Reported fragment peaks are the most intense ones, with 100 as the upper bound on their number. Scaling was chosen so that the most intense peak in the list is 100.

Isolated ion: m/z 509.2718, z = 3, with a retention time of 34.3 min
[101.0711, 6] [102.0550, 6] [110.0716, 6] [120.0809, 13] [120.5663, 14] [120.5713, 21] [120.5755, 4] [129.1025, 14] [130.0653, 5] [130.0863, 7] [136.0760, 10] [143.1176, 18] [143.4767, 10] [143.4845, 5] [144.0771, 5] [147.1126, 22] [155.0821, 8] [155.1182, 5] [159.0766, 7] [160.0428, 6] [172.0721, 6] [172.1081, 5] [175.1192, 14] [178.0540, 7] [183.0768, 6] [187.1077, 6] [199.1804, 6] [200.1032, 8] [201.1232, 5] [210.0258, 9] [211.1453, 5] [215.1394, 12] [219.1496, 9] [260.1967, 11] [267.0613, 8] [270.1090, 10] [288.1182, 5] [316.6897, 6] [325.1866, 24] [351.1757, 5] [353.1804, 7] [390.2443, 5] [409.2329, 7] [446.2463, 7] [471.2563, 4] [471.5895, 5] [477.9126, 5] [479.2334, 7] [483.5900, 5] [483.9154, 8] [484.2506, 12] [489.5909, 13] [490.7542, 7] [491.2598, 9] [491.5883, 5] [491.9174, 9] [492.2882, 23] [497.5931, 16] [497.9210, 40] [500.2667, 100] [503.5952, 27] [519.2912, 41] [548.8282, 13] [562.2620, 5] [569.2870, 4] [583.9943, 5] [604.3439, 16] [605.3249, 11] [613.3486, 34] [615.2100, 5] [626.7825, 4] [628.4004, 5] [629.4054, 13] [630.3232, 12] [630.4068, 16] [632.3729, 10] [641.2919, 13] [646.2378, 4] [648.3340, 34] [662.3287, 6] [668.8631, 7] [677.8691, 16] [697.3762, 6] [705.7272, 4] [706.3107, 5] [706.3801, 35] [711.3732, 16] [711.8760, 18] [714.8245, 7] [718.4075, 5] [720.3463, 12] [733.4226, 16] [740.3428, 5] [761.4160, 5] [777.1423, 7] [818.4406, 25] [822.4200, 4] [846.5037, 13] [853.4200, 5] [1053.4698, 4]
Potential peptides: {"NGEEIHLTLESRK": "99%"}
Theoretical neutral mass: 1524.7896 Da
Intensity explained: 31%
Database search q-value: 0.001
Taxon: Caenorhabditis elegans
Observed mass: 1524.794 Da
Peptide ends: one end was not made by the enzyme
Marked peaks:
| m/z | ion |
|---|---|
| 102.0550 | Imm-E |
| 110.0716 | Imm-H |
| 129.1025 | y1-H2O |
| 130.0863 | y1-NH3 |
| 144.0771 | a2 |
| 147.1126 | y1 |
| 172.0721 | b2 |
| 316.6897 | y5++ |
| 390.2443 | y3 |
| 409.2329 | y10+++ |
| 471.2563 | y12+++ |
| 471.5895 | y12+++ M+1 |
| 492.2882 | y8++ |
| 503.5952 | precursor-NH3+++ |
| 519.2912 | y4 |
| 548.8282 | y9++ |
| 604.3439 | y10-H2O++ |
| 613.3486 | y10++ |
| 632.3729 | y5 |
| 668.8631 | y11-H2O++ |
| 677.8691 | y11++ |
| 697.3762 | y12-H2O++ |
| 706.3801 | y12++ |
| 733.4226 | y6 |
| 846.5037 | y7 |

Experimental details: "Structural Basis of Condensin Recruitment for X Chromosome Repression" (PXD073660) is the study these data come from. Taxonomy: Caenorhabditis elegans. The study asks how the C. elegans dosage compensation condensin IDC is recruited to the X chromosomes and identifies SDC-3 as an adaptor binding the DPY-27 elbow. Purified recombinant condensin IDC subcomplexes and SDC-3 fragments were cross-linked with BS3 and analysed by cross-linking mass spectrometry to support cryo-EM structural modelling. Digest: trypsin. The instrument used was Orbitrap Ascend.